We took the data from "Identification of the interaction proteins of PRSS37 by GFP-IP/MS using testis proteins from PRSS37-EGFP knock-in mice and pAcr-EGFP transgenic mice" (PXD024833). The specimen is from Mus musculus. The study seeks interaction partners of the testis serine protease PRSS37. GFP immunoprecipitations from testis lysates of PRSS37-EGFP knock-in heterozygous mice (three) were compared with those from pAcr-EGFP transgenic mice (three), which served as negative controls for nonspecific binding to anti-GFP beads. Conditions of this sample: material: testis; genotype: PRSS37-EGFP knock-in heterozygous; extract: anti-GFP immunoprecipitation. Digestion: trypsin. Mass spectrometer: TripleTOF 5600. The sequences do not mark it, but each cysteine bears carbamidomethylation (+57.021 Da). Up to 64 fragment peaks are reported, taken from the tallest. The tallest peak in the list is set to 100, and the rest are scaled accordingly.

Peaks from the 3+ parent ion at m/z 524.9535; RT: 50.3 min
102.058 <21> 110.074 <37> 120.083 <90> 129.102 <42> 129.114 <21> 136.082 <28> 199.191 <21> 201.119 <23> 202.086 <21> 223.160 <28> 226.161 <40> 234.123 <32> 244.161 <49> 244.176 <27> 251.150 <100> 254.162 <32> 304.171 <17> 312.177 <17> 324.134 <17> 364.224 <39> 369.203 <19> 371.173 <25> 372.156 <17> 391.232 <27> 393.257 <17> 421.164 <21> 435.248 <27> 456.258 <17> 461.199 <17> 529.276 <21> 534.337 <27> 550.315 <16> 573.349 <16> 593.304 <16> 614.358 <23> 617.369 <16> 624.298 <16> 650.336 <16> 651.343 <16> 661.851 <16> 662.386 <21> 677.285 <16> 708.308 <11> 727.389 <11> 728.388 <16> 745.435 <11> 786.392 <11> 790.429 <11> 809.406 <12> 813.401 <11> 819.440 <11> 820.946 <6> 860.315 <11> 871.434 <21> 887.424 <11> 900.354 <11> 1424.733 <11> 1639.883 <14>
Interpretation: IHLAVTEM(+15.99)ASLFPK (confidence 0.90)
Mods: oxidation on M8
Share of listed intensity explained: 23%
Neutral mass: 1571.839 Da
Peak labels: 251.150: b_2 | 244.161: y_2 | 129.102: y_1-H2O | 391.232: y_3 | 534.337: b_5 | 662.386: y_6 | 617.369: b_6-H2O | 661.851: y_12(2+)